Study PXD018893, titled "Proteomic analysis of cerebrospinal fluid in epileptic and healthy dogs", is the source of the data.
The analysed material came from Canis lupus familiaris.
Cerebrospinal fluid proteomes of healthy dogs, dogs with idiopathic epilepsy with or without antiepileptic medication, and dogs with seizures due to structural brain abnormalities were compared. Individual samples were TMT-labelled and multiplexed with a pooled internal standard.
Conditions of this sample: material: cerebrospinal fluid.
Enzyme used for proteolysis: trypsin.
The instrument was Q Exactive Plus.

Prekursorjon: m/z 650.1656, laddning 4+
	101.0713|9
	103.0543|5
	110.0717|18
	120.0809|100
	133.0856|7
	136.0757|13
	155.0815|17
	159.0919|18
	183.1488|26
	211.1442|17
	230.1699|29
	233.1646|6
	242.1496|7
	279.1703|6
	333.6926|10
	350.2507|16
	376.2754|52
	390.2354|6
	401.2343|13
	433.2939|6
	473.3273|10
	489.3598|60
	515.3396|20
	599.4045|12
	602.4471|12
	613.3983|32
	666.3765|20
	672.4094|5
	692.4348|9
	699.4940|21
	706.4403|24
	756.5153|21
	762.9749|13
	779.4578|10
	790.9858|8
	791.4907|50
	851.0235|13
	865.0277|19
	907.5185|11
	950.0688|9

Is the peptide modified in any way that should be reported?
Yes, it carries a TMT 6/10/11-plex tag on the N-terminus, a TMT 6/10/11-plex tag on K5 and a TMT 6/10/11-plex tag on K17.

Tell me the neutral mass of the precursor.
2596.633 Da, found by subtracting 1.00728 from the m/z and multiplying the difference by 4.

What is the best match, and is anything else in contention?
1) [TMT6plex]-TVIEK[TMT6plex]PVWLGFLGPIIK[TMT6plex] [near certain, 99%]

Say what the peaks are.
376.2754 -> y1, 489.3598 -> y2, 602.4471 -> y3, 699.4940 -> y4, 350.2507 -> y4^2+, 756.5153 -> y5, 672.4094 -> b4, 515.3396 -> b5^2+, 613.3983 -> b7^2+, 706.4403 -> b8^2+, 762.9749 -> b9^2+, 791.4907 -> b10^2+, 865.0277 -> b11^2+, 950.0688 -> b13^2+, 155.0815 -> int GP, 183.1488 -> int PI-CO, 211.1442 -> int PI, 120.0809 -> Imm-F, 159.0919 -> Imm-W, 230.1699 -> whole tag

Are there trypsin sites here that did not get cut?
No site was missed.

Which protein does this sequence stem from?
Ceruloplasmin (CP, A0A8C0S5L9), residues 82 to 98; it is shared, with other genes numbering 1.

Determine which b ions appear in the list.
b4, b5, b7, b8, b9, b10, b11 and b13.

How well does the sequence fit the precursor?
Theoretical m/z 650.1655; mass error +0.2 ppm.